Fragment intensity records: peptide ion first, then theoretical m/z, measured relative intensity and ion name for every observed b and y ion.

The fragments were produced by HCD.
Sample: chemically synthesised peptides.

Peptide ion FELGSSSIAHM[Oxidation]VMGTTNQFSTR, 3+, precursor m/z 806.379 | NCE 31
175.1190|24 <y1>, 276.1666|6 <y2>, 277.1183|100 <b2>, 363.1987|11 <y3>, 390.2024|6 <b3>, 447.2238|2 <b4>, 506.2463|2 <y9++>, 510.2671|16 <y4>
515.2536|2 <b10++>, 534.2559|1 <b5>, 588.7713|3 <b11++>, 638.3256|4 <y5>, 752.3686|9 <y6>, 763.3480|4 <y13++>, 798.8665|11 <y14++>, 853.4163|8 <y7>
855.4085|5 <y15++>, 890.4056|3 <b17++>, 892.4411|4 <b9>, 898.9246|1 <y16++>, 942.4406|3 <y17++>, 954.4639|6 <y8>, 985.9566|2 <y18++>, 1011.4854|29 <y9>
1014.4673|12 <y19++>, 1071.0093|12 <y20++>, 1071.4851|37 <b20++>, 1135.5306|1 <y21++>, 1142.5259|15 <y10>, 1176.5354|1 <b11>, 1241.5942|14 <y11>, 1275.6038|1 <b12>
1388.6296|10 <y12>, 1463.6658|1 <b14>, 1525.6886|2 <y13>, 1596.7257|2 <y14>

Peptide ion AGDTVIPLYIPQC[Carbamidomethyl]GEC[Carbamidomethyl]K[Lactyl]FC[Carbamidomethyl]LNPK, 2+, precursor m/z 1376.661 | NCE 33
129.0659|3 <b2>, 147.1128|9 <y1>, 244.0928|17 <b3>, 244.1656|30 <y2>, 345.1405|44 <b4>, 358.2085|16 <y3>, 444.2089|100 <b5>, 471.2926|7 <y4>
557.2930|25 <b6>, 654.3457|9 <b7>, 767.4298|7 <b8>, 930.4931|18 <b9>, 1043.5771|7 <b10>

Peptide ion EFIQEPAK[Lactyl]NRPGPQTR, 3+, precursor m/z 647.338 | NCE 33
175.1190|4 <y1>, 276.1666|1 <y2>, 277.1183|11 <b2>, 390.2024|1 <b3>, 406.2303|1 <y7++>, 463.2518|2 <y8++>, 501.2780|1 <y4>, 518.2609|1 <b4>
558.2994|1 <y5>, 563.3098|2 <y9++>, 598.8284|3 <y10++>, 647.3547|100 <y11++>, 655.3522|6 <y6>, 711.8760|25 <y12++>, 775.9053|33 <y13++>, 832.4474|19 <y14++>
905.9816|1 <y15++>

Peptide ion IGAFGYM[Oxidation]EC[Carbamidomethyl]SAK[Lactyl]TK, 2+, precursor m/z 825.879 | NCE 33
147.1128|36 <y1>, 171.1128|98 <b2>, 242.1499|100 <b3>, 248.1605|39 <y2>, 446.2398|3 <b5>, 448.2766|44 <y3>, 519.3137|22 <y4>, 606.3457|48 <y5>
609.3031|3 <b6>, 631.7732|12 <y10++>, 1262.5392|36 <y10>

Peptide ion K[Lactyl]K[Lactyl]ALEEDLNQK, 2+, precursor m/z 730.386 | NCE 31
147.1128|24 <y1>, 275.1714|15 <y2>, 389.2143|37 <y3>, 401.2395|58 <b2>, 422.2266|3 <b6++>, 472.2766|61 <b3>, 479.7400|1 <b7++>, 502.2984|21 <y4>
530.2695|6 <y9++>, 536.2820|1 <b8++>, 585.3607|15 <b4>, 617.3253|20 <y5>, 746.3679|13 <y6>, 843.4458|2 <b6>, 875.4105|26 <y7>, 958.4728|6 <b7>
988.4946|38 <y8>, 1059.5317|100 <y9>, 1071.5569|3 <b8>, 1185.5997|1 <b9>, 1259.6478|17 <y10>